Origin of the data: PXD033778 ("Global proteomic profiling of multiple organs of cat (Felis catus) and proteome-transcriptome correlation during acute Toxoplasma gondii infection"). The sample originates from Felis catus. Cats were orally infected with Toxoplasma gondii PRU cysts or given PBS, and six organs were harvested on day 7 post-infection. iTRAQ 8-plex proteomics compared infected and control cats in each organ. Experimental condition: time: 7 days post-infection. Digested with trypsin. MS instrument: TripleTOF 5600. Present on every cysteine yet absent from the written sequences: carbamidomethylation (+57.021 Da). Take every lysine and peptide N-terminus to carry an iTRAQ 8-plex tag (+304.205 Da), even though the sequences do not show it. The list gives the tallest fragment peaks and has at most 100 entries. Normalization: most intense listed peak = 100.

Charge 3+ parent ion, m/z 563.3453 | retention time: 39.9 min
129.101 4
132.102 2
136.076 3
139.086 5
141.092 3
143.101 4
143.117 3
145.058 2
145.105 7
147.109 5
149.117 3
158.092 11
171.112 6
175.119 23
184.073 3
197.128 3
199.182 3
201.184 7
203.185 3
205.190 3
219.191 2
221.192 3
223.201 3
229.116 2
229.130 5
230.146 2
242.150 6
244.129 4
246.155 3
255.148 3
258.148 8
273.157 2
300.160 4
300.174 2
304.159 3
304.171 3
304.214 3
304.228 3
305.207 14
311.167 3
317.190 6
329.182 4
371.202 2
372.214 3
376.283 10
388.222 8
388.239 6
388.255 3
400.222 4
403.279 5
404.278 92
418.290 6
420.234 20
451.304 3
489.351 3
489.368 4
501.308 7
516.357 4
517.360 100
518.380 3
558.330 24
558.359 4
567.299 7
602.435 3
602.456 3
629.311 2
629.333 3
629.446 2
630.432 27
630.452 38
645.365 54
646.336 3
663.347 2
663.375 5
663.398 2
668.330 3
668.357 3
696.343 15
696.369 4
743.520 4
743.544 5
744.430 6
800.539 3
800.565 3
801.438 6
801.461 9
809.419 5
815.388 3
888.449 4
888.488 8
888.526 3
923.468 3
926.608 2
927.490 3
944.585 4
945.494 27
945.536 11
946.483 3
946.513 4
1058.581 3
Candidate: VIIIGSGVSGLAAAR
ID confidence: secure
PTMs: only the fixed ones
Molecular formula: C68[13C]7H134N21[15N]O21
Theoretical neutral mass: 1687.0299 Da
Intensity explained: 61%
Cleavages seen: 14 of 14
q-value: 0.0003
Protein: SWIRM domain-containing protein (KDM1A, A0ABI7ZWI5)
Taxon: Felis catus
Precursor neutral mass: 1687.014 Da
Order not shown by the fragments: none
Assigned peaks:
* 143.117 = int(IG-28)
* 158.092 = y1-17
* 171.112 = int(IG)
* 175.119 = y1
* 229.130 = y2-17
* 242.150 = int(GLA)
* 244.129 = int(SGV)
* 246.155 = y2
* 300.160 = y3-17
* 317.190 = y3
* 329.182 = int(SGLA)
* 371.202 = y4-17
* 376.283 = a1
* 388.222 = y4
* 404.278 = b1
* 489.368 = a2
* 501.308 = y5
* 517.360 = b2
* 558.330 = y6
* 602.456 = a3
* 630.452 = b3
* 645.365 = y7
* 743.544 = b4
* 744.430 = y8
* 800.565 = b5
* 801.461 = y9
* 888.488 = y10
* 926.608 = b7-18
* 927.490 = y11-18
* 944.585 = b7
* 945.494 = y11
* 1058.581 = y12